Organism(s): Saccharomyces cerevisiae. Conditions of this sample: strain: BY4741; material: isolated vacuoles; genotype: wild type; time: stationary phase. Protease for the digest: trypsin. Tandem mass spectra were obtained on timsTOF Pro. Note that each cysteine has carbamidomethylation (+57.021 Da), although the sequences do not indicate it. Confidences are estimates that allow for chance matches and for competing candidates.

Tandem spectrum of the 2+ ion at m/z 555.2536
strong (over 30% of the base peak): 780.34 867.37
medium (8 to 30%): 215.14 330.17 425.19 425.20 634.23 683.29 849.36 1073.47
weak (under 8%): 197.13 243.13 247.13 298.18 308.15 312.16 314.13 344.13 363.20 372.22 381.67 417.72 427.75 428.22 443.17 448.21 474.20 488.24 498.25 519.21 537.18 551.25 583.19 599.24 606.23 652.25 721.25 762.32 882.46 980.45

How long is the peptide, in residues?
The peptide has 9 residues.

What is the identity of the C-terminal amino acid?
Lysine [K].

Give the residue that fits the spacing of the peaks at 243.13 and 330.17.
That is a gap of 87.04, so it matches serine (S) (residue mass 87.03).

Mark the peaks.
m/z 215.14: a2
m/z 243.13: b2
m/z 298.18: LSP internal
m/z 312.16: b3-H2O
m/z 314.13: SPE internal
m/z 330.17: b3
m/z 381.67: y6-H2O++
m/z 425.19: y7-H2O++
m/z 425.20: y3
m/z 537.18: EEYD internal
m/z 634.23: PEEYD internal
m/z 683.29: y5
m/z 762.32: y6-H2O
m/z 780.34: y6
m/z 849.36: y7-H2O
m/z 867.37: y7
m/z 980.45: y8

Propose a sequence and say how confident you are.
ELSPEEYDK - 99%